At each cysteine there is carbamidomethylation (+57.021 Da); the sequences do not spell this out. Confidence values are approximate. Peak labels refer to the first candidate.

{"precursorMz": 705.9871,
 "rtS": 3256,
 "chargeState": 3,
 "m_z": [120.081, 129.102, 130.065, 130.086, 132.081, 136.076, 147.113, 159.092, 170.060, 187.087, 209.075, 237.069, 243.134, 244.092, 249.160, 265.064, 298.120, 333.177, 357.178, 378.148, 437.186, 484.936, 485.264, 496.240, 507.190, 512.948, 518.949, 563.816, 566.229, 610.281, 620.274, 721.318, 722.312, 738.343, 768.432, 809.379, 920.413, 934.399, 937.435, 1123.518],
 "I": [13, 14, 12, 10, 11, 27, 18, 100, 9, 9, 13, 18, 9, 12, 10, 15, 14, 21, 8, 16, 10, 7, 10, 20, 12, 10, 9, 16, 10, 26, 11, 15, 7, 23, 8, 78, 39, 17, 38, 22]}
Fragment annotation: 129.102: y1-H2O+; 130.086: y1-NH3+; 136.076: immonium Y; 147.113: y1+; 159.092: immonium W; 243.134: LE internal; 244.092: DQ internal; 333.177: y3+; 357.178: LDQ internal; 437.186: b3+; 496.240: y4+; 566.229: b4+; 610.281: y5+; 721.318: y6-NH3+; 738.343: y6+; 809.379: y7+; 920.413: y8-NH3+; 937.435: y8+; 1123.518: y9+
Sequence: CYLELDQAWQAQNYGEK, probability 99%
PTMs: only the fixed ones
Molecular formula: C93H134N24O31S
Backbone bonds with an ion: 10 of 16
Source protein: Outer dynein arm-docking complex subunit 4 (ODAD4, Q96NG3)
Organism: Homo sapiens
Neutral mass: 2114.939 Da
Residues whose order the peaks leave open: C1-L3, L5-A8, G15-E16

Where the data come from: Origin (species): Homo sapiens. The proteins were cleaved with trypsin. Peptides were fragmented with HCD.